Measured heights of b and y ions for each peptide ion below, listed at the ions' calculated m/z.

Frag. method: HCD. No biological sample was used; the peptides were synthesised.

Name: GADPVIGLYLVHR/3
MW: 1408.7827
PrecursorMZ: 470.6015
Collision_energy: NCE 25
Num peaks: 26
129.066 337 b2
175.119 44 y1
206.127 17 y3(2+)
244.093 225 b3
262.669 22 y4(2+)
312.178 33 y2
341.146 15 b4
344.200 46 y5(2+)
400.742 17 y6(2+)
411.246 117 y3
429.253 166 y7(2+)
440.214 6 b5
485.795 274 y8(2+)
524.330 113 y4
535.329 155 y9(2+)
553.298 11 b6
583.856 999 y10(2+)
610.320 10 b7
641.369 446 y11(2+)
687.394 150 y5
723.404 10 b8
800.478 51 y6
857.499 330 y7
886.467 5 b9
970.583 232 y8
1069.652 23 y9

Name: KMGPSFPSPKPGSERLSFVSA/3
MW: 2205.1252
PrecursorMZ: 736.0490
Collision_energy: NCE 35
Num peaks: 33
177.087 556 y2
260.143 106 b2
276.155 22 y3
317.164 74 b3
416.705 22 b8(2+)
465.231 16 b9(2+)
501.249 53 b5
575.299 81 y11(2+)
639.346 29 y12(2+)
648.317 391 b6
687.872 79 y13(2+)
731.388 39 y14(2+)
745.370 28 b7
779.441 47 y7
779.915 158 y15(2+)
832.402 389 b8
853.449 50 y16(2+)
892.462 29 b17(2+)
896.965 16 y17(2+)
929.455 33 b9
945.491 135 y18(2+)
965.996 113 b18(2+)
974.002 195 y19(2+)
995.516 55 y9
1015.530 73 b19(2+)
1039.522 111 y20(2+)
1052.537 98 y10
1057.550 84 b10
1149.590 999 y11
1277.685 34 y12
1374.738 73 y13
1461.770 22 y14
1558.822 35 y15

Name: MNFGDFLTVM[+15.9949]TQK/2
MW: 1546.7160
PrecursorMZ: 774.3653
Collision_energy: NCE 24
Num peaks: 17
147.113 238 y1
246.091 999 b2
376.219 237 y3
393.159 316 b3
450.181 78 b4
523.254 487 y4
565.208 181 b5
622.323 304 y5
651.824 325 y11(2+)
708.845 148 y12(2+)
723.371 998 y6
825.360 114 b7
836.455 659 y7
983.523 381 y8
1098.550 231 y9
1155.571 825 y10
1302.640 441 y11

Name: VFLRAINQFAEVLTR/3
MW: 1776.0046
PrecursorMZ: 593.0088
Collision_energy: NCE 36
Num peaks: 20
175.119 322 y1
247.144 146 b2
276.167 116 y2
389.251 267 y3
407.750 42 b7(2+)
471.780 84 b8(2+)
488.319 470 y4
516.329 82 b4
587.366 33 b5
617.362 662 y5
688.399 999 y6
700.450 193 b6
709.399 36 y12(2+)
765.941 273 y13(2+)
814.493 464 b7
835.467 343 y7
839.475 134 y14(2+)
942.552 484 b8
963.526 31 y8
1089.620 40 b9

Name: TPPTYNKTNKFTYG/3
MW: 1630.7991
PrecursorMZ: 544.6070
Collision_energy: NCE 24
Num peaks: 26
199.108 229 b2
239.103 39 y2
296.160 9 b3
340.150 11 y3
397.208 3 b4
415.706 9 y7(2+)
452.232 4 b8(2+)
479.753 4 y8(2+)
487.219 7 y4
536.775 4 y9(2+)
560.271 5 b5
615.314 7 y5
618.306 23 y10(2+)
646.835 15 b11(2+)
668.830 43 y11(2+)
674.314 10 b6
697.359 12 b12(2+)
717.357 999 y12(2+)
729.357 14 y6
765.883 57 y13(2+)
778.891 5 b13(2+)
802.409 4 b7
830.404 21 y7
958.499 3 y8
1072.542 3 y9
1235.605 4 y10

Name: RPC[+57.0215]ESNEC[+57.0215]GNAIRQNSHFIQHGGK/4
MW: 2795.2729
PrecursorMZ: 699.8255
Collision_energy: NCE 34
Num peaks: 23
147.113 360 y1
204.134 205 y2
261.156 670 y3
398.215 546 y4
437.180 256 b7(2+)
526.273 332 y5
543.234 363 b4
630.266 312 b5
639.357 561 y6
670.959 238 b17(3+)
744.309 724 b6
786.426 773 y7
800.362 370 b20(3+)
873.352 679 b7
882.456 488 y16(2+)
884.063 192 b23(3+)
893.889 330 b15(2+)
937.405 999 b16(2+)
962.471 358 y17(2+)
1005.935 319 b17(2+)
1010.517 190 y9
1079.469 177 b18(2+)
1124.560 204 y10

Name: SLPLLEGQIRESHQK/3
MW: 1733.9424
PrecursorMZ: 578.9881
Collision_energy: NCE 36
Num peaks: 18
147.113 83 y1
201.123 163 b2
275.171 89 y2
298.176 28 b3
412.230 40 y3
499.262 52 y4
541.789 199 y9(2+)
606.310 269 y10(2+)
628.305 10 y5
662.852 999 y11(2+)
719.394 543 y12(2+)
767.920 374 y13(2+)
784.406 50 y6
897.490 50 y7
1025.549 34 y8
1082.570 135 y9
1211.613 92 y10
1324.697 63 y11

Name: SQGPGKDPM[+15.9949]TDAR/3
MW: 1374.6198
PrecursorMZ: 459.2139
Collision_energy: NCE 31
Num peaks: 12
175.119 100 y1
216.098 434 b2
246.156 503 y2
273.119 127 b3
353.663 162 y6(2+)
462.231 135 y4
503.735 77 y9(2+)
552.261 246 y10(2+)
580.772 999 y11(2+)
609.266 69 y5
706.319 330 y6
821.346 136 y7

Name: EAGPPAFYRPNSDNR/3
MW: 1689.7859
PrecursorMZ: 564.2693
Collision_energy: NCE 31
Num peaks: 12
175.119 84 y1
201.087 28 b2
289.162 271 y2
429.712 33 y7(2+)
511.244 94 y8(2+)
584.778 252 y9(2+)
620.297 288 y10(2+)
668.823 999 y11(2+)
702.317 63 y6
717.350 161 y12(2+)
745.860 272 y13(2+)
781.379 52 y14(2+)

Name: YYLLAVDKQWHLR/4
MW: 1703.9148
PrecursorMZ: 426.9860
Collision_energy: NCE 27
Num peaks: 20
175.119 140 y1
288.203 108 y2
327.134 104 b2
361.202 56 y8(3+)
384.881 29 y9(3+)
422.575 147 y10(3+)
425.262 100 y3
434.251 130 y6(2+)
440.218 51 b3
491.764 229 y7(2+)
514.624 66 y12(3+)
541.299 299 y8(2+)
576.817 999 y9(2+)
611.341 151 y4
624.339 26 b5
633.359 784 y10(2+)
689.901 90 y11(2+)
739.400 119 y5
867.495 40 y6
982.522 61 y7

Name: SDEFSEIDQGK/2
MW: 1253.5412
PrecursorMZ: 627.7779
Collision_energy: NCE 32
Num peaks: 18
147.113 36 y1
203.066 919 b2
204.134 193 y2
332.109 693 b3
332.193 279 y3
388.693 7 y7(2+)
447.220 475 y4
462.227 37 y8(2+)
479.177 72 b4
560.304 371 y5
566.209 21 b5
689.346 288 y6
695.252 19 b6
776.378 999 y7
808.336 4 b7
923.447 506 y8
1052.490 144 y9
1167.516 15 y10